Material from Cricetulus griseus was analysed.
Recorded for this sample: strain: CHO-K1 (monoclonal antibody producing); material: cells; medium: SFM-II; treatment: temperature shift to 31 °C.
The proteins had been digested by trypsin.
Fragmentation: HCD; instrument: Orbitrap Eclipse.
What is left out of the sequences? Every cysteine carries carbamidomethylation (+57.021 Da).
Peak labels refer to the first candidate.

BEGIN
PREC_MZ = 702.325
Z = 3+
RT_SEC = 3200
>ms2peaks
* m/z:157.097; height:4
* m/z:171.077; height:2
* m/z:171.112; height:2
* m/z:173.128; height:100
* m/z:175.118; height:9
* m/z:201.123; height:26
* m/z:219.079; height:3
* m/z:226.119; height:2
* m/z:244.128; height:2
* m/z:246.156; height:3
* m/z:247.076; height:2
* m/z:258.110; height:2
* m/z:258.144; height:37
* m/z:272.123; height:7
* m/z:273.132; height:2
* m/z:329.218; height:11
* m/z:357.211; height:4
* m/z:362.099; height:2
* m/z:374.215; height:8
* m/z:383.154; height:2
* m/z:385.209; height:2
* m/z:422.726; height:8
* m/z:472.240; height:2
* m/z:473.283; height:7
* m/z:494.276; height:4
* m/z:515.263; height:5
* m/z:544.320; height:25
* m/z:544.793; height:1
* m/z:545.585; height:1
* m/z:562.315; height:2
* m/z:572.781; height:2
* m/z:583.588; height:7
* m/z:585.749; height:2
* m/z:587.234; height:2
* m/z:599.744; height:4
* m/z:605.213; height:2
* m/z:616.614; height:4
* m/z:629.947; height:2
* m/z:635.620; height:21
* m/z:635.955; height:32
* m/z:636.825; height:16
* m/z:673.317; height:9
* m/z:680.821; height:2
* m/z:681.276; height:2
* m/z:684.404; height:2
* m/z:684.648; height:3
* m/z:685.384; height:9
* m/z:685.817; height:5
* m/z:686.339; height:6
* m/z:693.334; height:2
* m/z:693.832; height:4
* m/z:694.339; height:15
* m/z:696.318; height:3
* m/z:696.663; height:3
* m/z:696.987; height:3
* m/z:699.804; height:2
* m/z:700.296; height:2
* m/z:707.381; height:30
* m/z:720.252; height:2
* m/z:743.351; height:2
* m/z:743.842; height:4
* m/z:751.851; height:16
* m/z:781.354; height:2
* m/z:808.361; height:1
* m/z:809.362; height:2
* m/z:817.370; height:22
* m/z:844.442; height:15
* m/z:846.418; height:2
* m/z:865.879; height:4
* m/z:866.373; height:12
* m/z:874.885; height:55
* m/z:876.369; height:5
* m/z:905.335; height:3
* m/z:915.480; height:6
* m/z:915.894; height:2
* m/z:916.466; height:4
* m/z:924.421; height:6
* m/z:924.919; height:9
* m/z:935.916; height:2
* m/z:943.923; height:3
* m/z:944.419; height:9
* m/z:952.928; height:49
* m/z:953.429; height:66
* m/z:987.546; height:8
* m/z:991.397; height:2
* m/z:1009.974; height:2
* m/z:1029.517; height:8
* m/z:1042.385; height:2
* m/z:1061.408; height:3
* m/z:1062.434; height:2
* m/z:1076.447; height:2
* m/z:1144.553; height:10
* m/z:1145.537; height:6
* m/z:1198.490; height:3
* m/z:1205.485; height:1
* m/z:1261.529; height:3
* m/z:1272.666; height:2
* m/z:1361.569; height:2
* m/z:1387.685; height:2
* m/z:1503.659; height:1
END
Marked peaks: {"175.118": "y1", "246.156": "y2", "374.215": "y3", "473.283": "y4", "544.320": "y5", "707.381": "y6", "844.442": "y7", "422.726": "y7++", "915.480": "y8", "1029.517": "y9", "515.263": "y9++", "1144.553": "y10", "572.781": "y10++", "636.825": "y11++", "1387.685": "y12", "694.339": "y12++", "751.851": "y13++", "817.370": "y14++", "874.885": "y15++", "924.421": "y16++", "616.614": "y16+++", "952.928": "y17++", "635.620": "y17+++", "673.317": "y18+++", "201.123": "b2", "258.144": "b3", "357.211": "b4", "472.240": "b5", "1076.447": "b10", "1261.529": "b12", "699.804": "b13++", "866.373": "b16++", "685.817": "y12-NH3++", "808.361": "y14-H2O++", "865.879": "y15-H2O++", "915.894": "y16-NH3++", "943.923": "y17-H2O++", "700.296": "b7-H2O", "587.234": "b11-NH3++", "173.128": "a2", "329.218": "a4", "696.318": "parent-H2O+++", "696.663": "parent-NH3+++", "157.097": "int. GV", "171.112": "int. LG", "219.079": "int. DM-CO", "244.128": "int. DK", "247.076": "int. DM", "272.123": "int. GVD", "362.099": "int. DMD", "385.209": "int. LGVD", "635.955": "y17+++ 13C", "924.919": "y16++ 13C", "953.429": "y17++ 13C"}
Best candidate: SLGVDMDDKDNAHYAVQAR (0.99)
Modifications: none
Formula: C87H137N27O32S
Calculated monoisotopic mass: 2103.9644 Da
Matched intensity: 84%
Cleavages seen: 18 of 18
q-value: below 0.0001
Protein: Nucleolar GTP-binding protein 1 (Gtpbp4, G3GR93)
Location: 526-544
Protein's organism: Cricetulus griseus
Measured neutral mass: 2103.953 Da
Order not fixed by the main ion series: none